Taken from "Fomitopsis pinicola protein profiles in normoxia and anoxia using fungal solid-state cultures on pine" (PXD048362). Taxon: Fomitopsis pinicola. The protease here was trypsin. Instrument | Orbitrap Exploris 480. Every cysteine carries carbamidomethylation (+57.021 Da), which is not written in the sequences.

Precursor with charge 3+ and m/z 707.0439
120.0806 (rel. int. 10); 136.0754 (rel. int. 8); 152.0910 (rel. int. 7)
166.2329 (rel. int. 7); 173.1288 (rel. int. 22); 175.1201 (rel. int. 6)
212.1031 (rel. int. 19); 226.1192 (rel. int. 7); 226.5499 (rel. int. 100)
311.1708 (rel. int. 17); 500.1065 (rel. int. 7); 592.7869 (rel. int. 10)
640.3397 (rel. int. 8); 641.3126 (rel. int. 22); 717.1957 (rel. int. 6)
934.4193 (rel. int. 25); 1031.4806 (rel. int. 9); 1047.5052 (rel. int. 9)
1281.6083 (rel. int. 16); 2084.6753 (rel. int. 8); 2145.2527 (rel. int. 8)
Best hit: SIPNVILTPHIGGSTEEAQR
Certainty: high, 90%
Other candidates: n/a
Modifications: none
Elemental formula: C91H151N27O31
Monoisotopic mass: 2118.1069 Da
Mass error: +1.4 ppm
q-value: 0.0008
Stretches of unproven order: S1-I2, P3-T8, G12-A18
Peak annotations:
152.09,y2^2
173.13,a2
175.12,y1
311.17,int PNV
592.79,y11^2
640.34,y18^3
641.31,y12^2
934.42,y9
1047.51,y10
1281.61,y12